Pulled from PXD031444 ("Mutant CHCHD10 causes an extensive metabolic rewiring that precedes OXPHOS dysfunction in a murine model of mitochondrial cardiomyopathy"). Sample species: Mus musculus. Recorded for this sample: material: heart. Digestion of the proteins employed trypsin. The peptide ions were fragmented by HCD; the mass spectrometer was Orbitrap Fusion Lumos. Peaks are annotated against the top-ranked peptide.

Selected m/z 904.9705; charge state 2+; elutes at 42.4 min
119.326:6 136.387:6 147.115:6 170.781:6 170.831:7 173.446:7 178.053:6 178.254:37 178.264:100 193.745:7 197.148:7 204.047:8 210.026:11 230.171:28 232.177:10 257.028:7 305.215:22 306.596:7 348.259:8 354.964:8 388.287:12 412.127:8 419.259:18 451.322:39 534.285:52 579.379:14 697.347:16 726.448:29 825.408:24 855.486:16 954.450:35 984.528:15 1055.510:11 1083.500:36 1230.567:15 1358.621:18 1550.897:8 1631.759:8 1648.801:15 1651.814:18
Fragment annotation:
y1 451.32
y2 579.38
y3 726.45
y4 855.49
y5 984.53
b1 419.26
b2 534.29
b3 697.35
b4 825.41
b5 954.45
b6 1083.50
b7 1230.57
b8 1358.62
whole tag 305.22
Shortlist: {"[+304.2071]-NDYQEEFQK[+304.2071]": "99%"}
Calculated monoisotopic mass: 1807.9238 Da | Intensity explained: 49% | Bonds covered: 8 of 8 | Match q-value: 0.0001 | From protein: Aminopeptidase B (Rnpep, Q8VCT3) | Position in protein: 582-590 | Taxon: Mus musculus | Observed mass: 1807.926 Da | Order not shown by the fragments: none